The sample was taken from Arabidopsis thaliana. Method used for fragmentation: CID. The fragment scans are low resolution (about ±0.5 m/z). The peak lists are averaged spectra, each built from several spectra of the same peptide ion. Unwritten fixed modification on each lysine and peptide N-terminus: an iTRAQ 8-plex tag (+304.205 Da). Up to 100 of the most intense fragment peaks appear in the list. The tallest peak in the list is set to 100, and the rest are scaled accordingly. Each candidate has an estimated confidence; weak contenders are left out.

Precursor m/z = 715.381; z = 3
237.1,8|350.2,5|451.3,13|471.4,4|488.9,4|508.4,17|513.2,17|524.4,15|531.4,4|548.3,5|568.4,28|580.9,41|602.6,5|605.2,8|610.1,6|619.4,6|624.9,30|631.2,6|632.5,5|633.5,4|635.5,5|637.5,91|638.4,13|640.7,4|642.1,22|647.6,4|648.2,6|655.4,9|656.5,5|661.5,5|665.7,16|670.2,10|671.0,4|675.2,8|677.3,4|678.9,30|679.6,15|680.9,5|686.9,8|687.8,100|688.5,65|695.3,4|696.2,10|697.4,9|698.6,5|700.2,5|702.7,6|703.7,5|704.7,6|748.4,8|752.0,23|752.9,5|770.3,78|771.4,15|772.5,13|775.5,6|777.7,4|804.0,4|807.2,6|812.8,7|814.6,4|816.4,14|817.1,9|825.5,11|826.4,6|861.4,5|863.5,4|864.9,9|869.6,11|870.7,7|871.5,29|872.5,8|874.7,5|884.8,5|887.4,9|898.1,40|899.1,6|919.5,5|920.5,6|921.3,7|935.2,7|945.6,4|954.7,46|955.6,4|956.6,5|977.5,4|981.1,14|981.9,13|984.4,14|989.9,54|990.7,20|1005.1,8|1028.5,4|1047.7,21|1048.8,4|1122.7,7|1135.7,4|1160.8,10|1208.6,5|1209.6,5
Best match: AMLQDIAILTGAEYLAM[Oxidation] (fairly confident, 90%)
Formula: C88[13C]7H158N21[15N]O29S2; Share of listed intensity explained: 54%; Bond coverage: 11 of 16; Organism: Arabidopsis thaliana
Peak labels:
237.1	y2+
350.2	y3+
513.2	y4+
642.1	y5+
770.3	y7+
871.5	y8+
984.4	y9+
748.4	b4+
863.5	b5+
1047.7	b7+
524.4	b7++
1160.8	b8+
580.9	b8++
637.5	b9++
687.8	b10++
752.0	b12++
816.4	b13++
898.1	b14++
954.7	b15++
989.9	b16++
695.3	y6-H2O+
678.9	b10-H2O++
981.1	b16-H2O++
771.4	y7+ M+1
872.5	y8+ M+1
1048.8	b7+ M+1